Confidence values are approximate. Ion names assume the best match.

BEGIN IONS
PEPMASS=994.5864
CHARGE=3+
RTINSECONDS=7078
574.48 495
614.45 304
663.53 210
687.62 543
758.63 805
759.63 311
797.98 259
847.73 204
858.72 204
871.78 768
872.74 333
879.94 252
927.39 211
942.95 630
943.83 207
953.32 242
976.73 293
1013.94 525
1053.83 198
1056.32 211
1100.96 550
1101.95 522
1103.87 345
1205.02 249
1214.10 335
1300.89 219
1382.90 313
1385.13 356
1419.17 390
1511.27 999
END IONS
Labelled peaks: 574.48 = y6, 687.62 = y7, 758.63 = y8, 871.78 = y9, 942.95 = y10, 1013.94 = y11, 1100.96 = y12, 1214.10 = y13, 1300.89 = y14, 1511.27 = y16, 1385.13 = b12, 1056.32 = b20 2+, 1205.02 = b23 2+, 1382.90 = b27 2+, 1103.87 = b21-H2O 2+, 759.63 = y8 isotope, 872.74 = y9 isotope, 943.83 = y10 isotope
Rank 1: LALKNQDKNIVFSPLSISAALALVSLGAK
Estimated probability: 0.90
Modified residues: none
Elemental formula: C136H233N35O39
Monoisotopic mass: 2980.7325 Da
Precursor error: +1.6 ppm
Matched intensity: 71%
Bonds covered: 12 of 28
Taxon: Mus musculus

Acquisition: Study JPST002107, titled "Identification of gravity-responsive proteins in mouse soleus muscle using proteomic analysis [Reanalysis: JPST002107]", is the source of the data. Sampled organism(s): Mus musculus. Proteolysis: trypsin. Instrument: LTQ Orbitrap Elite (fragmentation by CID). MS2 resolution: low (0.5 m/z tolerance).